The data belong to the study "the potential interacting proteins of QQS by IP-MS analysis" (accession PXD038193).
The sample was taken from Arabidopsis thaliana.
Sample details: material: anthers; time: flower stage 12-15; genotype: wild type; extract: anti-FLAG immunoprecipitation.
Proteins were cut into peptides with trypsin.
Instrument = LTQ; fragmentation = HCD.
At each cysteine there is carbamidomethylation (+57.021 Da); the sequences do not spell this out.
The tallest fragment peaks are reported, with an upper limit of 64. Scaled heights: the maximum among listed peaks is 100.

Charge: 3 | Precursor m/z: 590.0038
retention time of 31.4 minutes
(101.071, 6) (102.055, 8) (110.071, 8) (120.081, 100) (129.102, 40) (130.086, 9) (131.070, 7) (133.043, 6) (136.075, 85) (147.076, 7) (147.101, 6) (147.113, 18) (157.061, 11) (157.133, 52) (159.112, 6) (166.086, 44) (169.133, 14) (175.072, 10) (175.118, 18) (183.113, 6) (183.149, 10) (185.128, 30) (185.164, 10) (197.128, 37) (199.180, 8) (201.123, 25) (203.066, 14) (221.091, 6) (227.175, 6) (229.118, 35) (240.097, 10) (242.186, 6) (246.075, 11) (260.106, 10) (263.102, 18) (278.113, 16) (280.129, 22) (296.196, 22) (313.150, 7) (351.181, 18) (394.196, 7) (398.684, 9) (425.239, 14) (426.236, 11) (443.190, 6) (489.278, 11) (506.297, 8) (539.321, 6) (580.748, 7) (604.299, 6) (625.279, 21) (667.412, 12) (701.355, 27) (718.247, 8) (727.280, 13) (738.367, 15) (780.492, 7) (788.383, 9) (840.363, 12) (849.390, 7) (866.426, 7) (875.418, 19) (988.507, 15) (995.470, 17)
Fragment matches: 175.118: y1+ +R; 489.278: y4+ +NTV; 604.299: y5+ +D; 701.355: y6+ +P; 351.181: y6++; 788.383: y7+ +S; 875.418: y8+ +S; 988.507: y9+ +L; 242.186: b2+ +LK; 667.412: b6+; 780.492: b7+ +I
Top hit: LKPTNIILSSPDNTVR
Probability correct: 90%
Modifications: none; Elemental formula: C77H134N22O25; Calculated monoisotopic mass: 1766.9890 Da; Precursor error: +0.3 ppm; Explained intensity: 14%; Cleavages seen: 9 of 15; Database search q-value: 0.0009; Specificity: one end was not made by the enzyme; Order not fixed by the main ion series: L1-K2, P3-I6, N13-V15